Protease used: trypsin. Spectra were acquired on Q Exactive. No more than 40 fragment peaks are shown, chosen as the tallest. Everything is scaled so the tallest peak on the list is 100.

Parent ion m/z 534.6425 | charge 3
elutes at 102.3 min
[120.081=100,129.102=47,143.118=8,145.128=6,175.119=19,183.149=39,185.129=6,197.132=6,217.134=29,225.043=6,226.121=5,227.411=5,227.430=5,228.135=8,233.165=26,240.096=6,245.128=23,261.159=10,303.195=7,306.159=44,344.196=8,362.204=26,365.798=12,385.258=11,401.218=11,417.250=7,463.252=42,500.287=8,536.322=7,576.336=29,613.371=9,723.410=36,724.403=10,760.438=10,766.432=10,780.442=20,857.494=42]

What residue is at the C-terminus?
K, that is, lysine.

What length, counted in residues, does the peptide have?
A total of 13 residues.

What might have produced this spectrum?
FKFIPFVFLTSQK
Assignment confidence: 99%

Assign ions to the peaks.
{"120.081": "immonium F", "129.102": "y1-H2O", "344.196": "y3-H2O", "362.204": "y3", "463.252": "y4", "536.322": "b4", "576.336": "y5", "723.410": "y6", "780.442": "b6"}

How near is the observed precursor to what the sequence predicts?
Against the calculated m/z of 534.6412, the error is +2.5 ppm.

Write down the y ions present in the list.
y3, y4, y5 and y6.

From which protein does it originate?
Response regulator (MXAN_2050, Q1DAP4), residues 75 to 87.

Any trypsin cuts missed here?
1: after K2.